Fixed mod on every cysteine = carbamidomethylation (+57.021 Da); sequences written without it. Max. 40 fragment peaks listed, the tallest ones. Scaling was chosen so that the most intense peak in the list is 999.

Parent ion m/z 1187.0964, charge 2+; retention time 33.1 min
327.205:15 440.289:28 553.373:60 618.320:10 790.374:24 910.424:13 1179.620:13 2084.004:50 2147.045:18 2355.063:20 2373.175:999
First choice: VQVIIPSCSEEIDIGDGATDVR [0.60]
Observed mass: 2372.178 Da
Fragment annotation: 327.205 [b3]; 440.289 [b4]; 553.373 [b5]; 618.320 [y6]; 790.374 [y8]; 2373.175 [prec]

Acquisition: The biological source of the sample is Phytophthora nicotianae. The sample: material: zoospore flagella membrane fraction; time: zoospore stage; medium: V8 liquid medium, then 2% water agar for 7 days, zoospores released in water; extract: membrane-enriched (Mem-PER), SDS-PAGE gel band in-gel tryptic digest. Proteolysis was carried out with trypsin. The spectra were recorded on timsTOF Pro.